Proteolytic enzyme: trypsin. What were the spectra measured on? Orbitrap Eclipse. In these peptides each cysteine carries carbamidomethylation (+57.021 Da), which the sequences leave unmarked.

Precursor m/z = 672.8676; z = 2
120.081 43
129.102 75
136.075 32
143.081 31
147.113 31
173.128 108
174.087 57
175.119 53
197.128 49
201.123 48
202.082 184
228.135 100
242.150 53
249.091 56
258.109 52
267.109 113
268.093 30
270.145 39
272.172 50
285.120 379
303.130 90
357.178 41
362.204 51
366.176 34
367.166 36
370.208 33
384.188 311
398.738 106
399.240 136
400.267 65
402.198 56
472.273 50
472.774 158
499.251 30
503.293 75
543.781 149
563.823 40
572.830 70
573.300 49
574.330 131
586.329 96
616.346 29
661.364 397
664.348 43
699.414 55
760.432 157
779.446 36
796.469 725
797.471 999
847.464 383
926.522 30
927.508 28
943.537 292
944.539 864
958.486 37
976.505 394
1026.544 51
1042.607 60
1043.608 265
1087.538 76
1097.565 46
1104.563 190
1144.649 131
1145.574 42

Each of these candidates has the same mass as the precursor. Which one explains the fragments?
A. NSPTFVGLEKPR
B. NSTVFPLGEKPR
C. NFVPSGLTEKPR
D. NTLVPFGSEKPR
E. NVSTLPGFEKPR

The answer is B, NSTVFPLGEKPR.

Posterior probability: 99%
Peak assignments:
* 120.081 = immonium F
* 174.087 = a2+
* 175.119 = y1+
* 202.082 = b2+
* 272.172 = y2+
* 285.120 = b3-H2O+
* 303.130 = b3+
* 384.188 = b4-H2O+
* 398.738 = y7++
* 400.267 = y3+
* 402.198 = b4+
* 472.273 = y8++
* 563.823 = y10-NH3++
* 586.329 = y5+
* 664.348 = precursor-NH3++
* 699.414 = y6+
* 779.446 = y7-NH3+
* 796.469 = y7+
* 943.537 = y8+
* 1042.607 = y9+
Probably mixed in: AAVQESVSATLNR/2 at m/z 673.36, with b2+ 143.081, b3+ 242.150, b4+ 370.208, b5+ 499.251, y4+ 503.293, y5+ 574.330, y6+ 661.364, y7+ 760.432, y8+ 847.464, y9+ 976.505, y10+ 1104.563